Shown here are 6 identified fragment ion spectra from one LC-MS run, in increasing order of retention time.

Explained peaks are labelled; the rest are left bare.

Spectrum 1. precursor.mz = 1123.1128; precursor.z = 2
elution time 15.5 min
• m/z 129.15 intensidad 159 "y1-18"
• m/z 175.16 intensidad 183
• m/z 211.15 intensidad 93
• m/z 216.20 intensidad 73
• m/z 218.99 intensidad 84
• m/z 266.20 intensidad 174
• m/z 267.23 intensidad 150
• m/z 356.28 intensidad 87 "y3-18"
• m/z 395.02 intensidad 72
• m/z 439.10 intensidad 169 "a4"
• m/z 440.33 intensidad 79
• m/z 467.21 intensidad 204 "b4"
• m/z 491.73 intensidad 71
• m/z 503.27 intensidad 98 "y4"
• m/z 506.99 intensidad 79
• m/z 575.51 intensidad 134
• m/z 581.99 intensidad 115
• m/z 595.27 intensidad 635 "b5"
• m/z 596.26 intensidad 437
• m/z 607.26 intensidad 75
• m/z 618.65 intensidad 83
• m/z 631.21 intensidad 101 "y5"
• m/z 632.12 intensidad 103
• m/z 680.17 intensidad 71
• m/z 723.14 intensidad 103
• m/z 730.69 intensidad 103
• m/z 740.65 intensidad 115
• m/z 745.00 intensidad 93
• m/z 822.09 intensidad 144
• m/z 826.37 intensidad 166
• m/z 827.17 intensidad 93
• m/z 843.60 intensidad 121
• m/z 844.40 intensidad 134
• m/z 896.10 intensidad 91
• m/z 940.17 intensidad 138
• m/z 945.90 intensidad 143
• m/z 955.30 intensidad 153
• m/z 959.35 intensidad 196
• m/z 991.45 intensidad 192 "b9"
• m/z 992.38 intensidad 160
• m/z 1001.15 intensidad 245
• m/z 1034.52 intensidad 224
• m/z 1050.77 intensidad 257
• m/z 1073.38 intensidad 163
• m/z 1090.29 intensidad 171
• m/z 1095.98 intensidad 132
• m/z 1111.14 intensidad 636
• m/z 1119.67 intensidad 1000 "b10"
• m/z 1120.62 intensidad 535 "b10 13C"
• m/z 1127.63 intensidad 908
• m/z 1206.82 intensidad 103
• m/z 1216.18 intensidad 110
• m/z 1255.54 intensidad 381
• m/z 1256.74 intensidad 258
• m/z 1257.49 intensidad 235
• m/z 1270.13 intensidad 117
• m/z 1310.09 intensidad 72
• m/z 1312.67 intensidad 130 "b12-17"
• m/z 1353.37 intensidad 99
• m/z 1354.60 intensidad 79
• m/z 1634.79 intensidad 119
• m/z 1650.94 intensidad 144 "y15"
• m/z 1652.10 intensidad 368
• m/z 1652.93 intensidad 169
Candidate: ISEHKPEAVKPLADVQEQVK
Conf.: fairly confident, 90%
Calculated monoisotopic mass: 2244.2114 Da
Precursor error: -0.2 ppm
Explained intensity: 28%
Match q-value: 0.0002
Neutral mass: 2244.211 Da

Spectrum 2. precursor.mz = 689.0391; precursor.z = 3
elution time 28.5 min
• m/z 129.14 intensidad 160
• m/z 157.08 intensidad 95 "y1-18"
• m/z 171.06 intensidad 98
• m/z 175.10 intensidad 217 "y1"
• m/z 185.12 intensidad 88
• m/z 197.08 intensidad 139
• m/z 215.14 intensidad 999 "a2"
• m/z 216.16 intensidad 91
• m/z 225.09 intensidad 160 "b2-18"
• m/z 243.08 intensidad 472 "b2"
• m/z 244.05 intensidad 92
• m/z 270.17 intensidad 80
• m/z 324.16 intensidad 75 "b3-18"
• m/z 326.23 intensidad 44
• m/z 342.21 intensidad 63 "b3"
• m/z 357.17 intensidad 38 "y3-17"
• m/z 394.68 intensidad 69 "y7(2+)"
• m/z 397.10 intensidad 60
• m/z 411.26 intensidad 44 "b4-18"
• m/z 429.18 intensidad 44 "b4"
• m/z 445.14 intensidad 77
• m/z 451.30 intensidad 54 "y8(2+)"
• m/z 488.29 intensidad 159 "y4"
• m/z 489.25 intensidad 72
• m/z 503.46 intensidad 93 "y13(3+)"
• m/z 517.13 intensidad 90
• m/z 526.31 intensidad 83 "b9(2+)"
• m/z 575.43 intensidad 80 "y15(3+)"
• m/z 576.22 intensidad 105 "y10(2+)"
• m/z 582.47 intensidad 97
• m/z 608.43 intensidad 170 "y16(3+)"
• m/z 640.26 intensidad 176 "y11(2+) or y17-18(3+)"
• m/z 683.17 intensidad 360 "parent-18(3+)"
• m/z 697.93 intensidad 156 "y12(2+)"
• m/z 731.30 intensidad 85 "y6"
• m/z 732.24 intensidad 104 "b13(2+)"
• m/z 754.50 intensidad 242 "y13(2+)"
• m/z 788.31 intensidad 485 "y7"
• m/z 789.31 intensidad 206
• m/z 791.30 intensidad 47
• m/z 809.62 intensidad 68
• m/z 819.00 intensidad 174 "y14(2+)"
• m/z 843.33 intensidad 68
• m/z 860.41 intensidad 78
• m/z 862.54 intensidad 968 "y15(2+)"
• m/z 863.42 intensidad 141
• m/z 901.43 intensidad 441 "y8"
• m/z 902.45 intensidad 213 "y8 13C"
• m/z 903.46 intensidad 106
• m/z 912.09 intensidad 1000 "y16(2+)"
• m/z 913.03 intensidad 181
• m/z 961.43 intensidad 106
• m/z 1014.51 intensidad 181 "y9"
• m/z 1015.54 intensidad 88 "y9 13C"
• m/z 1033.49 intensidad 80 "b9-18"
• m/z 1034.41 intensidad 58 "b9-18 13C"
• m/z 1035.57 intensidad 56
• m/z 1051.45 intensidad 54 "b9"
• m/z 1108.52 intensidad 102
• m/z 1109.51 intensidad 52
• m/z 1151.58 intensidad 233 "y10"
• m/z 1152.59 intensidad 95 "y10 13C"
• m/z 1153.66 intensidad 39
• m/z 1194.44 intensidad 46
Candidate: EIVSELDKHIIGQDNAKR
Conf.: confident, 99%
Calculated monoisotopic mass: 2064.0964 Da
Precursor error: -0.4 ppm
Explained intensity: 77%
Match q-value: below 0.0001
Neutral mass: 2064.095 Da

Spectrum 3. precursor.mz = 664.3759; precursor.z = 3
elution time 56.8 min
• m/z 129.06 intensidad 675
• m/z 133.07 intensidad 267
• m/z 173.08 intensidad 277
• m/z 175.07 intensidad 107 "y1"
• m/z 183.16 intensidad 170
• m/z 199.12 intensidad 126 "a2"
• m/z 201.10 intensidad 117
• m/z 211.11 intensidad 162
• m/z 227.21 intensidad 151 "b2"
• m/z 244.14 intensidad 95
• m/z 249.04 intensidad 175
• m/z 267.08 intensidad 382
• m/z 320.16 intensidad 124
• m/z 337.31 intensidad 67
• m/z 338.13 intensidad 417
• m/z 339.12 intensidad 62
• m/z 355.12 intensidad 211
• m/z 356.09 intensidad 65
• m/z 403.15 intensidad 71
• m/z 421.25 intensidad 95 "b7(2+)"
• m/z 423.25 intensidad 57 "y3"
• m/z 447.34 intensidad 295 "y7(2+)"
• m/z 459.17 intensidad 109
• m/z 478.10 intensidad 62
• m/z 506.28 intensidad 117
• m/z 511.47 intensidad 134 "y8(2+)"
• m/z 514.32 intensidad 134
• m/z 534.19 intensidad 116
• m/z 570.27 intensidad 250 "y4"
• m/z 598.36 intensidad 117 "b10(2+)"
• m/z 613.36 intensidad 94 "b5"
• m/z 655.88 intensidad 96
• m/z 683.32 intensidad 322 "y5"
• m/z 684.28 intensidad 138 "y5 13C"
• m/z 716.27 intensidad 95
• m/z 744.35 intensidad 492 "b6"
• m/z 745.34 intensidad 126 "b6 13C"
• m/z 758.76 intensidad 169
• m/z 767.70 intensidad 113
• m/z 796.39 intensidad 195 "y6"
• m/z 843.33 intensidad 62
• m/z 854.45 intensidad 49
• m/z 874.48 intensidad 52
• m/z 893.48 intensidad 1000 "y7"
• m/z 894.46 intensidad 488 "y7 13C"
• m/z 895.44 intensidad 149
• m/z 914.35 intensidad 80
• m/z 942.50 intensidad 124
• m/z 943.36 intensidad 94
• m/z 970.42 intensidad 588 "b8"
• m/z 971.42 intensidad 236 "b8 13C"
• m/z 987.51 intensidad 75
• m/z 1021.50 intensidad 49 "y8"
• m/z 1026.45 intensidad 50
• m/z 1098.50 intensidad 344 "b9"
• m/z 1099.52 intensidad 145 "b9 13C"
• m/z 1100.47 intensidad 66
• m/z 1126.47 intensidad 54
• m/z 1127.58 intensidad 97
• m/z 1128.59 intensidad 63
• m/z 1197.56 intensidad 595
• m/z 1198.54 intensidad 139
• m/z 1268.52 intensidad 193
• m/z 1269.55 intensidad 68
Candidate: ILRETMPEKPLLFTFR
Conf.: confident, 99%
Calculated monoisotopic mass: 1990.1074 Da
Precursor error: -0.8 ppm
Explained intensity: 47%
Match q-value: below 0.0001
Neutral mass: 1990.106 Da

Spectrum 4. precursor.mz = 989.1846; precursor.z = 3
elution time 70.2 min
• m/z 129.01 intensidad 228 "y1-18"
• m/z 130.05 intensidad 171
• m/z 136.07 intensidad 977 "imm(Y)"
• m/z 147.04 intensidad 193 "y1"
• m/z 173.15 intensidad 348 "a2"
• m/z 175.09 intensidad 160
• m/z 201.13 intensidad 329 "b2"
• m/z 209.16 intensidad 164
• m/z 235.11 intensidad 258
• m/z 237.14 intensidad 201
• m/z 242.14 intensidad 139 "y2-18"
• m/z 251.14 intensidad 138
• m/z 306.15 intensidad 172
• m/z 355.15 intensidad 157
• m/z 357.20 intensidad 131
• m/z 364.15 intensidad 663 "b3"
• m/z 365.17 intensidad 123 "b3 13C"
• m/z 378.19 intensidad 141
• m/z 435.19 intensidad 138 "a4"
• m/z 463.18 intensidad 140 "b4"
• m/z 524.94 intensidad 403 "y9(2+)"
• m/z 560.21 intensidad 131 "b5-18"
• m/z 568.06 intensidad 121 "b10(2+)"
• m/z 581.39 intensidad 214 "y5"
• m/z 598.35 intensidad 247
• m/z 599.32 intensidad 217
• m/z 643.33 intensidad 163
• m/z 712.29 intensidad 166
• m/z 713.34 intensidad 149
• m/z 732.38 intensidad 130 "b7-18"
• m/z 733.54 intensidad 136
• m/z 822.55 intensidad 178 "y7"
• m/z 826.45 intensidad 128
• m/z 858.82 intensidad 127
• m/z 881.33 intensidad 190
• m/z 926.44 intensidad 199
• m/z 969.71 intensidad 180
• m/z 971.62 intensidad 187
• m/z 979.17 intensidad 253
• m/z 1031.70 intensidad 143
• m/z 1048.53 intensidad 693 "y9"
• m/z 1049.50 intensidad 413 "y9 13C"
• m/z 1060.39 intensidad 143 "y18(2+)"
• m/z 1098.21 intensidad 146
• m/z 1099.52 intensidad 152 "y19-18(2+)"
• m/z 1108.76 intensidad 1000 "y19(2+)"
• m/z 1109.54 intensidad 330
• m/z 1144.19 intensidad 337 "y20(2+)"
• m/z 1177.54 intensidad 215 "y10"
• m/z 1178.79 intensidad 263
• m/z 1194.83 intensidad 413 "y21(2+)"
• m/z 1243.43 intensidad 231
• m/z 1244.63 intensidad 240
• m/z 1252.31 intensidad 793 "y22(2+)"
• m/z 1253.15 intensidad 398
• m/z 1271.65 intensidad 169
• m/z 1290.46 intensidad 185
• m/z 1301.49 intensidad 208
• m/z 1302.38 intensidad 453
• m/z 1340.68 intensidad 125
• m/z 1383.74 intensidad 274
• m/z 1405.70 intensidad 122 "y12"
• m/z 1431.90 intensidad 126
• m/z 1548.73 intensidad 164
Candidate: SLYVDTAPMRGQIQDIEPEQIHLAIK
Conf.: confident, 99%
Calculated monoisotopic mass: 2964.5379 Da
Precursor error: -2.0 ppm
Explained intensity: 54%
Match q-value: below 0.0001
Neutral mass: 2964.532 Da

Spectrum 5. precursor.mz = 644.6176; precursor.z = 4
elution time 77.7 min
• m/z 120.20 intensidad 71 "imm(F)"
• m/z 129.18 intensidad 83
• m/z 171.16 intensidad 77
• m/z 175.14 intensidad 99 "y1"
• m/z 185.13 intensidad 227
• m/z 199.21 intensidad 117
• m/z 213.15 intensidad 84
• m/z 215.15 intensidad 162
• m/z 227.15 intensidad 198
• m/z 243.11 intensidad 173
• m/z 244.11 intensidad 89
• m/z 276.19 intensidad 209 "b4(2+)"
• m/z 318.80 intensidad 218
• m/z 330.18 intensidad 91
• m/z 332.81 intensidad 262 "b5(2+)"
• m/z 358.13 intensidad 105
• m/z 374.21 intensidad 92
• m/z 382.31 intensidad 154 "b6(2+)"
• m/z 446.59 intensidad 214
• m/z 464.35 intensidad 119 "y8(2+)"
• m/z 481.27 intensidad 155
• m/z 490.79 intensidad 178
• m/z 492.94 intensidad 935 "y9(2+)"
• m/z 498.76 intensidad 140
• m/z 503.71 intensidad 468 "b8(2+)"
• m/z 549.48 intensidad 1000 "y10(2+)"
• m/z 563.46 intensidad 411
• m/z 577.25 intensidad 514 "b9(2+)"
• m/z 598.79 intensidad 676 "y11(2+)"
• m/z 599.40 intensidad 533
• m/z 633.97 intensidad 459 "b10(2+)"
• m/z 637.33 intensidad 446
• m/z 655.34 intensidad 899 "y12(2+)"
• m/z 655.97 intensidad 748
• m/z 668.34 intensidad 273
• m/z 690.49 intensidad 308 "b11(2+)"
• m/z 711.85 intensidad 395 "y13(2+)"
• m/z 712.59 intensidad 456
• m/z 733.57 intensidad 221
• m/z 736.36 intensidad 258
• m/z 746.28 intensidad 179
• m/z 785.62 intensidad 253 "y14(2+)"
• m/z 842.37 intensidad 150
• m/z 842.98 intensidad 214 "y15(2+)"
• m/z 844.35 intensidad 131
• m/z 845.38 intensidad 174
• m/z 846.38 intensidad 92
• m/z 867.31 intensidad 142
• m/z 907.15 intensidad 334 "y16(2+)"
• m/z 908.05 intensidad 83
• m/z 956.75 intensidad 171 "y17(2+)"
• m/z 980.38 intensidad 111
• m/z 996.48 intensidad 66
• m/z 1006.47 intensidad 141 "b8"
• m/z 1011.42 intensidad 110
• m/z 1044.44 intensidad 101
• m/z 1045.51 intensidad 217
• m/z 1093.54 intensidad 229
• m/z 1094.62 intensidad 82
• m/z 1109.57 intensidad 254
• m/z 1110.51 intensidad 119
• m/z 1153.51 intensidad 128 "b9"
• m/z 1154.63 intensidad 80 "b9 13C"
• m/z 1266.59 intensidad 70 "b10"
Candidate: ERHQIVENFLLVLGVSPEIARR
Conf.: confident, 99%
Calculated monoisotopic mass: 2574.4394 Da
Precursor error: +0.7 ppm
Explained intensity: 50%
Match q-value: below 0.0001
Neutral mass: 2574.441 Da

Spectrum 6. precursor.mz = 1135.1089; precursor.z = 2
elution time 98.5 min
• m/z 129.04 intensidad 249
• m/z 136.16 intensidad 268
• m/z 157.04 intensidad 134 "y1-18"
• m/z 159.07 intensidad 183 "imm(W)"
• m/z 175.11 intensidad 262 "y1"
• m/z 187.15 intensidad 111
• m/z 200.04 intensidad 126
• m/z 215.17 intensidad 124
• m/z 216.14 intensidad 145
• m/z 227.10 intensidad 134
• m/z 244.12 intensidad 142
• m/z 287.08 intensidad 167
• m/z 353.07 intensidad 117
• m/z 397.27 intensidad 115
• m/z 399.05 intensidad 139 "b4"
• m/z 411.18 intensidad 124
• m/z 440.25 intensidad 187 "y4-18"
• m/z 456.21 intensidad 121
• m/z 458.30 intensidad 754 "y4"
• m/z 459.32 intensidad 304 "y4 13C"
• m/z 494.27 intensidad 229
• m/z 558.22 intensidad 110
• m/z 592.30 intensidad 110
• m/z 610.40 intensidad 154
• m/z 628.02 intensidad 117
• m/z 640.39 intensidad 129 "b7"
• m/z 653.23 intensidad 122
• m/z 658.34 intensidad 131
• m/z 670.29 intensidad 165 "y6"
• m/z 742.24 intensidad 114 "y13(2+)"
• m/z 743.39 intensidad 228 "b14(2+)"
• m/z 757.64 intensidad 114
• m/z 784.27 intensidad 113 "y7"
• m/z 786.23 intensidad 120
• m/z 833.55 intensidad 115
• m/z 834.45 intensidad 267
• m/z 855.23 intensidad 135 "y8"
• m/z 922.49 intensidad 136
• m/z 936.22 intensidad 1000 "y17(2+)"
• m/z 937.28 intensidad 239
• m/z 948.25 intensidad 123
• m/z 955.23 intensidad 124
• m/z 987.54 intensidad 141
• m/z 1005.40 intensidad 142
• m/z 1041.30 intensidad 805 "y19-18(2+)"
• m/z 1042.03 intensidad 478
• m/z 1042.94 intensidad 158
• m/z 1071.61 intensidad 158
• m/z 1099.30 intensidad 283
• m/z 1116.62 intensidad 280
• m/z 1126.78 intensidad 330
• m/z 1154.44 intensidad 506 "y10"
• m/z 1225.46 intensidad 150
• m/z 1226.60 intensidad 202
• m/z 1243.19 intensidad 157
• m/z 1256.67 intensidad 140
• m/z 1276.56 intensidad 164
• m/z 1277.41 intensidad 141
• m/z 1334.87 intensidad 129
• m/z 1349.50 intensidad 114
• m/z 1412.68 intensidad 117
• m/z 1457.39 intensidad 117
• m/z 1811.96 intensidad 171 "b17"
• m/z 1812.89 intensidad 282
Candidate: GLIDAVAFGRDWIANPDLVAR
Conf.: fairly confident, 90%
Calculated monoisotopic mass: 2268.2015 Da
Precursor error: +0.8 ppm
Explained intensity: 40%
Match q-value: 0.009
Neutral mass: 2268.203 Da

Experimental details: Enzymatic digestion was performed using trypsin. The peptide ions were fragmented by HCD; the mass spectrometer was Orbitrap Fusion. Low-resolution MS/MS; allow 0.5 m/z on fragment masses.